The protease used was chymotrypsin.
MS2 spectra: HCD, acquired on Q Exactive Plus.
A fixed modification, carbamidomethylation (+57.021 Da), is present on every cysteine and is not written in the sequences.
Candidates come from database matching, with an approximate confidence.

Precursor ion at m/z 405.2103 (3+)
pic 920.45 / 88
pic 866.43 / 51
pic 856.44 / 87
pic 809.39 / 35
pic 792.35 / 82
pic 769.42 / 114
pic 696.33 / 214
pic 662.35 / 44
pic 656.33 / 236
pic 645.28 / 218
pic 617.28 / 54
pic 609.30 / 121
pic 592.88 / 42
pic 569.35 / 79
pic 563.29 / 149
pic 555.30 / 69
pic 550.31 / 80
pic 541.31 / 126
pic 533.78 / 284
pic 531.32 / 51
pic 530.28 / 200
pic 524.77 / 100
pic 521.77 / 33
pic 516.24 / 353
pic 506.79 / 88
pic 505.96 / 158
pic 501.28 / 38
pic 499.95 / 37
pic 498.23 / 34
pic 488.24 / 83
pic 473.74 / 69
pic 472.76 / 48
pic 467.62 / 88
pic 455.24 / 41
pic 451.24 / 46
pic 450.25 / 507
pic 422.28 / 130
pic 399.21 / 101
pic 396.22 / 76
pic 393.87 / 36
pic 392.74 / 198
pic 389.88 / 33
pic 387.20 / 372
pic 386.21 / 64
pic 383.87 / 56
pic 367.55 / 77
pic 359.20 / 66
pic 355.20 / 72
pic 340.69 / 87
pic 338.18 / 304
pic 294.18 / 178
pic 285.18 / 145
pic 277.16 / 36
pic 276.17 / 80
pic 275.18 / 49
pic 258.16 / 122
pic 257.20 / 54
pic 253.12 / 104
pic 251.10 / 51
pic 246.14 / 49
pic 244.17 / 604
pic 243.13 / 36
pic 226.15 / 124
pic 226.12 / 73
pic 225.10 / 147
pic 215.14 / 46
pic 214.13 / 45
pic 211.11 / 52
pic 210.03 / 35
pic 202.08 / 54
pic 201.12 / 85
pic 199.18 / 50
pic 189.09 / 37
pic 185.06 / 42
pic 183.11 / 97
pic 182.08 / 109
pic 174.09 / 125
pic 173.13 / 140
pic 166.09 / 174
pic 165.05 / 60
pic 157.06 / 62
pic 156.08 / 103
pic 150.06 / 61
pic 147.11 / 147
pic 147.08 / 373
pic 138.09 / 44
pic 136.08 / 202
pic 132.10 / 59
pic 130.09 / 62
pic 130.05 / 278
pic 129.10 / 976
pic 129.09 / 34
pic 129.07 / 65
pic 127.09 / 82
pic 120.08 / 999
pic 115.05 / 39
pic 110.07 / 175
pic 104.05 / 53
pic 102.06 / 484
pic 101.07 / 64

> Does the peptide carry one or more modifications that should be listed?
No, nothing to report.

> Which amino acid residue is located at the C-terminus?
F, phenylalanine.

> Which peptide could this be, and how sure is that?
* RTEEEFKKF	99%

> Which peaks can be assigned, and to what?
102.06,immonium E
120.08,immonium F
166.09,y1
258.16,b2
276.17,y2-H2O
277.16,y2-NH3
285.18,y4^2+
294.18,y2
340.69,y5-H2O^2+
359.20,a3
387.20,b3
399.21,p-H2O^3+
422.28,y3
498.23,b4-H2O
516.24,b4
524.77,b8^2+
569.35,y4
617.28,a5
645.28,b5
792.35,b6
920.45,b7

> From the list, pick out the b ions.
b2, b3, b4, b5, b6, b7 and b8.

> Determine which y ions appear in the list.
y1, y2, y3 and y4.